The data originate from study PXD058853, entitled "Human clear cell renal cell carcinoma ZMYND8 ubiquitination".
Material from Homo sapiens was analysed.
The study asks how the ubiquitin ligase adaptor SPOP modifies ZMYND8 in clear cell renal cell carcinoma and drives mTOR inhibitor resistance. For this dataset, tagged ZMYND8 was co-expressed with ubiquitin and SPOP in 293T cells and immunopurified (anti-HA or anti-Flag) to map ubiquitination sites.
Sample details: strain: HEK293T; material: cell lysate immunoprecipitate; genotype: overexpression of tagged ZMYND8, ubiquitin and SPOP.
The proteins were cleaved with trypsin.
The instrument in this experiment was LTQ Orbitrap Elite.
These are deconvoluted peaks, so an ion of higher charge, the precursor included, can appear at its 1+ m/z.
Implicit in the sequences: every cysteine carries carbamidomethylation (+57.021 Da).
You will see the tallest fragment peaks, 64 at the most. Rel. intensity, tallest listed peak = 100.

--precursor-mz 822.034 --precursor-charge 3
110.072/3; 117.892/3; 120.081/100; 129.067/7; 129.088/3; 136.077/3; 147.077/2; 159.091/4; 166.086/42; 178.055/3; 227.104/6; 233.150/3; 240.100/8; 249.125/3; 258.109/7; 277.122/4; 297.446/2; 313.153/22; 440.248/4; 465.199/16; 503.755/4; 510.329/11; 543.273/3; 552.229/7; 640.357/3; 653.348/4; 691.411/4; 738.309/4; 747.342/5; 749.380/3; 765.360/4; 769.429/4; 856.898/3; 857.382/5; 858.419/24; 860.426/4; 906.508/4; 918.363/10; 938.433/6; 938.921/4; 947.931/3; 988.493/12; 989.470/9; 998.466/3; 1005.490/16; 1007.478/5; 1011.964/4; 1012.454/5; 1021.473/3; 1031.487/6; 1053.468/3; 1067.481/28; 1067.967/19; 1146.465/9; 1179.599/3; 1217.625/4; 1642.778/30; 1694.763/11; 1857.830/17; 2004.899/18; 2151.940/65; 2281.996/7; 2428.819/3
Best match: EQLQEHLQPMPEHDYFEFF [good]
Modifications: none
Elemental formula: C114H154N26O34S
Intensity explained: 65%
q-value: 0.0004
Protein match: Regulator of nonsense transcripts 3B (UPF3B, Q9BZI7)
Position in protein: 65-83
Taxon: Homo sapiens
Fragment assignments: 120.081: imm F; 2151.940: b17; 166.086: y1; 1067.481: b17-H2O++; 313.153: y2; 1067.967: b17-NH3++; 2004.899: b16-H2O; 1857.830: b15-H2O; 988.493: b8-H2O; 1694.763: b14-H2O; 989.470: b8-NH3; 240.100: b2-H2O; 2281.996: b18-NH3; 258.109: b2; 227.104: PE internal; 938.433: b15++; 747.342: b6-H2O; 860.426: b7-H2O; 503.755: b8++; 765.360: b6; 277.122: FE internal; 1011.964: b16++; 136.077: imm Y; 856.898: b14++; 543.273: b9-H2O++; 249.125: FE-CO internal; 110.072: imm H